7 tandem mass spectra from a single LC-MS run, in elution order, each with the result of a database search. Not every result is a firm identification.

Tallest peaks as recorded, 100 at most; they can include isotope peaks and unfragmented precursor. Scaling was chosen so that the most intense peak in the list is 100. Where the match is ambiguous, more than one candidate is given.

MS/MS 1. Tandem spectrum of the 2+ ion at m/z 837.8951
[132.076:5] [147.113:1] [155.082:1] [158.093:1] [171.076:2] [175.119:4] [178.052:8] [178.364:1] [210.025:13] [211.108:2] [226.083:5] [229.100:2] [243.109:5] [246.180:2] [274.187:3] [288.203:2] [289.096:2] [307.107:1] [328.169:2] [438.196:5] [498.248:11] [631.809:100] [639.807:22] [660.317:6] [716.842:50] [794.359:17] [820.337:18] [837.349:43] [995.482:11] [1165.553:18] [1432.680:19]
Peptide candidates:
1) NQP[Oxidation]GPP[Oxidation]GPP[Oxidation]GPP[Oxidation]GSAGAR [30%]
Peak assignments:
ion	m/z
internal GP	155.082
y1-NH3	158.093
internal P[Oxidation]G	171.076
y1	175.119
internal PP[Oxidation]	211.108
b2-NH3	226.083
b2	243.109
internal P[Oxidation]GPP[Oxidation]G	438.196
y11++	498.248
y14++	631.809
y15++	660.317
y16++	716.842
y11	995.482
y13	1165.553
y16	1432.680

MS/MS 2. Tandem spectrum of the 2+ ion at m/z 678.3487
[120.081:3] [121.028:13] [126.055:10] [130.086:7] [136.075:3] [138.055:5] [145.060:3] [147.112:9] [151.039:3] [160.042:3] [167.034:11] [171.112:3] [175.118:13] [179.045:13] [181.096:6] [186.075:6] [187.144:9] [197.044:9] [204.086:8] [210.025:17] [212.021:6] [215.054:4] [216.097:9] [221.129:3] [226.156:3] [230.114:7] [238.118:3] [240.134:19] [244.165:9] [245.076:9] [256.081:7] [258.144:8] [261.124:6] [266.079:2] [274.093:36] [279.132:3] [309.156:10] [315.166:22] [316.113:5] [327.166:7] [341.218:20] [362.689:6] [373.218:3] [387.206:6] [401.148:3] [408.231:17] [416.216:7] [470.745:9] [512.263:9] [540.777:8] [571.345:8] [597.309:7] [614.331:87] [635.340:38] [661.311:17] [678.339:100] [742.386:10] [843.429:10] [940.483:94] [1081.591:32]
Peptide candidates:
1) [Carbamyl]-TLGTPTQPGSTPR [90%]
Error: -0.9 ppm | Protein: Nucleoporin NUP35 (NUP35, Q8NFH5) | Protein's organism: Homo sapiens
Peak assignments:
ion	m/z
b1	145.060
internal LG	171.112
y1	175.118
internal TQ	230.114
b2-H2O	240.134
b2	258.144
internal PTQ-H2O	309.156
b3	315.166
internal PTQ	327.166
y7-H2O++	362.689
y3	373.218
b4	416.216
y9++	470.745
y10-H2O++	512.263
y11-H2O++	540.777
y8	843.429
y9	940.483

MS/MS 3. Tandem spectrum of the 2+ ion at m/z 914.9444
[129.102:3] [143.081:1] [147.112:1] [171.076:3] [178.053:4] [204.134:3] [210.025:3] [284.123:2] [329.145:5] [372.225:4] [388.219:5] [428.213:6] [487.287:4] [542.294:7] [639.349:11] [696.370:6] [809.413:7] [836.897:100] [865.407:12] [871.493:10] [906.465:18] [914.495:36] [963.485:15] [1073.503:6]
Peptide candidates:
1) VGP[Oxidation]P[Oxidation]GPSGNAGPP[Oxidation]GPP[Oxidation]GPAGK [30%]
2) VGPP[Oxidation]GP[Oxidation]SGNAGPP[Oxidation]GPP[Oxidation]GPAGK [30%]
Peak assignments, assuming the first:
ion	m/z
a2	129.102
internal GP[Oxidation]-CO	143.081
y1	147.112
internal GP[Oxidation]	171.076
y2	204.134
internal GP[Oxidation]P[Oxidation]	284.123
y4	372.225
y6	542.294
y7	639.349
y8	696.370
y9	809.413
y19++	836.897
y20++	865.407
y10	906.465
y11	963.485

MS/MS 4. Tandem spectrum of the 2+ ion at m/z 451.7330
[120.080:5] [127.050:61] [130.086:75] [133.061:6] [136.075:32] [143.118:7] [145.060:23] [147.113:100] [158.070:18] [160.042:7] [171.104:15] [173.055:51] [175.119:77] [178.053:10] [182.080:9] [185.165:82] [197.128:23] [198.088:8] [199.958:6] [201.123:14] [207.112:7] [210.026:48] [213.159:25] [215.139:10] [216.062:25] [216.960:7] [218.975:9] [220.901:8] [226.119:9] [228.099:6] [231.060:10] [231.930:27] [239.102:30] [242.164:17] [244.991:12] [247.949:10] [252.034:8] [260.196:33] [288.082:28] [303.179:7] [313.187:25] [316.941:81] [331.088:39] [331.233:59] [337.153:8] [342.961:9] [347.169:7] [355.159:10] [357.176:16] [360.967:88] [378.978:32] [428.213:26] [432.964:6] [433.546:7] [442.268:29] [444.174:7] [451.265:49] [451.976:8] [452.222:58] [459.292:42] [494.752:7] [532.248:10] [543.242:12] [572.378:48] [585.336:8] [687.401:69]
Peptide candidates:
1) [Carbamyl]-GDDLQAIK [90%]
Error: +1.0 ppm
Peak assignments:
ion	m/z
y1-NH3	130.086
y1	147.113
b2	216.062
y2	260.196
internal LQA	313.187
b3	331.088
y3	331.233
internal DLQ	357.176
internal DLQA	428.213
y4-NH3	442.268
b4	444.174
y4	459.292
y5	572.378
y6	687.401

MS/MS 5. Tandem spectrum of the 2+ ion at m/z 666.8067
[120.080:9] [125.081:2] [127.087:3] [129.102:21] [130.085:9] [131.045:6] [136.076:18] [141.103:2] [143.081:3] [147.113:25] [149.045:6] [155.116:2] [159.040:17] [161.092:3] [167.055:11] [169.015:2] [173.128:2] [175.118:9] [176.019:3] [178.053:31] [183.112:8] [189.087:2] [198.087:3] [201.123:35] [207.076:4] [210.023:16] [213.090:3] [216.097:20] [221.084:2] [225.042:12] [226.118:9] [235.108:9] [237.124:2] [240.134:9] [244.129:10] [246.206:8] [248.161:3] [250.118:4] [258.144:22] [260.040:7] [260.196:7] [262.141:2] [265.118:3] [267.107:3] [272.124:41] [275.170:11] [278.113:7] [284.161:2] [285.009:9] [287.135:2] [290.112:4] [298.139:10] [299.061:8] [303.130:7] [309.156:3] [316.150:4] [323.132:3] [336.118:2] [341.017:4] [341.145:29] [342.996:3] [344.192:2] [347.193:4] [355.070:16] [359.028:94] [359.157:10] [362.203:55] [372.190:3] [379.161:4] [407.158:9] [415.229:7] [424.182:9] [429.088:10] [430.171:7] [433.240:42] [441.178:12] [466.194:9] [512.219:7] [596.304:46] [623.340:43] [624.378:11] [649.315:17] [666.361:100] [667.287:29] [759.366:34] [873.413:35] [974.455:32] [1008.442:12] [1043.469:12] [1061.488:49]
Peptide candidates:
1) [Carbamyl]-DISTNYYASQK [85%]
Error: -0.4 ppm | Protein: Endoplasmin (HSP90B1, P14625) | Protein's organism: Homo sapiens
Peak assignments:
ion	m/z
y1-H2O	129.102
y1-NH3	130.085
a1	131.045
imm Y	136.076
y1	147.113
b1	159.040
internal ST-CO	161.092
internal IS-CO	173.128
internal IS-H2O	183.112
internal ST	189.087
internal TN-H2O	198.087
internal IS	201.123
internal TN	216.097
internal YA	235.108
a2	244.129
internal NY-CO	250.118
y2-NH3	258.144
b2	272.124
y2	275.170
internal NY	278.113
internal ASQ	287.135
internal STN	303.130
b3-H2O	341.145
y3-H2O	344.192
b3	359.157
y3	362.203
internal TNY	379.161
y4-H2O	415.229
y4	433.240
internal NYY	441.178
internal STNY	466.194
y5	596.304
y6	759.366
y7	873.413
y8	974.455
y9-H2O	1043.469
y9	1061.488

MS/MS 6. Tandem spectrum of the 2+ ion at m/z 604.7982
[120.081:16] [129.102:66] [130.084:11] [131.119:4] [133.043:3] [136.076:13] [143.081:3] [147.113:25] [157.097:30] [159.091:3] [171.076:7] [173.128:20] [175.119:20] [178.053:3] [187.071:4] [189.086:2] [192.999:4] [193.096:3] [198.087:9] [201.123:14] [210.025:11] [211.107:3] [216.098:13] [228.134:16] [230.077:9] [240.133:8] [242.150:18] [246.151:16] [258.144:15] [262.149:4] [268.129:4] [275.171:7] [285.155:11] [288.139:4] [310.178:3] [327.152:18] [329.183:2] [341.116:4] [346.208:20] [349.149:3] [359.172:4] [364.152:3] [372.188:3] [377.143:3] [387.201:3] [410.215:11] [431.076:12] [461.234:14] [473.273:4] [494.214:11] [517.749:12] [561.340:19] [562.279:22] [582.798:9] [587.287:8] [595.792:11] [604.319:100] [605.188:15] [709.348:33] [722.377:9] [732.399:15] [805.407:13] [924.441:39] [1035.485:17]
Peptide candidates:
1) [Carbamyl]-IQSQFTDAQK [90%]
Error: -1.2 ppm | Protein: Desmoplakin (DSP, P15924) | Protein's organism: Homo sapiens
Peak assignments:
ion	m/z
imm F	120.081
a1	129.102
y1-NH3	130.084
y1	147.113
b1	157.097
internal DA	187.071
internal QS-H2O	198.087
internal QS	216.098
y2-NH3	258.144
b2-NH3	268.129
y2	275.171
b2	285.155
y3-NH3	329.183
y3	346.208
internal FTD	364.152
b3	372.188
y4	461.234
y9-H2O++	517.749
y5	562.279
precursor-H2O++	595.792
y6	709.348
y8	924.441

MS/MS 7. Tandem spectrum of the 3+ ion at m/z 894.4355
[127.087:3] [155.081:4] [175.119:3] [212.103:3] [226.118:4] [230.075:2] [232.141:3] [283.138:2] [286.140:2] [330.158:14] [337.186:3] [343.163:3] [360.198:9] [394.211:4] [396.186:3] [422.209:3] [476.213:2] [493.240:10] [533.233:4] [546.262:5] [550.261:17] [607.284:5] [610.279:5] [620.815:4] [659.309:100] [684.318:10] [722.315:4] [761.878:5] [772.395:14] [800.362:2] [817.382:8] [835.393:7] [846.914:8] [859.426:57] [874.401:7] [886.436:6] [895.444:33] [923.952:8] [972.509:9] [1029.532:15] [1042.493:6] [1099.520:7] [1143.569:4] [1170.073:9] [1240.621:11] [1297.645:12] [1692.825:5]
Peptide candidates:
1) GDIGPP[Oxidation]GPQGPP[Oxidation]GPQGPNGLSIP[Oxidation]GEQGR [70%]
Peak assignments:
ion	m/z
internal GP-CO	127.087
internal GP	155.081
y1	175.119
internal PN	212.103
internal PQ	226.118
y2	232.141
internal GPQ	283.138
b3	286.140
y6++	330.158
b4	343.163
y3	360.198
internal P[Oxidation]GPQ	396.186
internal PP[Oxidation]GPQ	493.240
y5	546.262
internal PP[Oxidation]GPQG	550.261
b7	610.279
y12++	620.815
y6	659.309
y15++	761.878
y7	772.395
b9-H2O	817.382
b9	835.393
y17++	846.914
y8	859.426
b10-H2O	874.401
y18-H2O++	886.436
y19++	923.952
y9	972.509
y10	1029.532
y11	1143.569
y24++	1170.073
y12	1240.621
y13	1297.645
y17	1692.825

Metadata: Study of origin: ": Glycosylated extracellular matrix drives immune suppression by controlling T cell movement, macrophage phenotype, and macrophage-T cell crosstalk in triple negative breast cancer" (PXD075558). The biological source of the sample is Homo sapiens. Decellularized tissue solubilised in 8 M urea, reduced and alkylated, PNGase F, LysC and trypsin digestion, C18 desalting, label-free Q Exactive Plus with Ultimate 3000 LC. The digesting enzyme was trypsin.